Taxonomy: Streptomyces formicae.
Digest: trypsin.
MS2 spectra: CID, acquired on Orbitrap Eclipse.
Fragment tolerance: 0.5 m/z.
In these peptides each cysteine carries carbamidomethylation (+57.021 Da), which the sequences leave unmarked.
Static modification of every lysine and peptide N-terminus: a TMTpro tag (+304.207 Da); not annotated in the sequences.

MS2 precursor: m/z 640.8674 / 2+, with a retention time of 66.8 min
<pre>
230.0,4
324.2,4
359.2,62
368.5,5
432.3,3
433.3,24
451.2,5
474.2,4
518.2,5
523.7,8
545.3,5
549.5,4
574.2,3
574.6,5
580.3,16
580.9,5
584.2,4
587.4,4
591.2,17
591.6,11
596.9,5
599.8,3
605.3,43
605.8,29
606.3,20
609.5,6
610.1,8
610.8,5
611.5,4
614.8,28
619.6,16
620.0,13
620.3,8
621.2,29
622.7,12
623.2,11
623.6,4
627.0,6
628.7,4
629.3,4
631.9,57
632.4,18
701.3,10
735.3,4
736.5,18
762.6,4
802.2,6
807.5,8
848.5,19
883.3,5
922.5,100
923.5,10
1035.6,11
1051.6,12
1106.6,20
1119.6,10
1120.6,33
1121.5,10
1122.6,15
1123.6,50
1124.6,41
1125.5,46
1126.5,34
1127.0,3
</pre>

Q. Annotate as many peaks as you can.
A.
y3 +LAR	359.2
y4 +D	474.2
y5 +A	545.3
y7 +GV	701.3
y8 +F	848.5
b1 +Q	433.3
b2 +F	580.3
b4 +GV	736.5
b5 +A	807.5
b6 +D	922.5
b7 +L	1035.6
b8 +A	1106.6
b3-NH3	620.3
a3	609.5
prec-H2O(2+)	631.9
b6 13C	923.5

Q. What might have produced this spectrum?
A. QFGVADLAR
Probability: 0.99
Competing matches: none in contention

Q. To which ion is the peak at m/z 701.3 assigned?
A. m/z 701.3 = y7; the last 7 residues (GVADLAR), charge 1+.

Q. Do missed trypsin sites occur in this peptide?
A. No, none.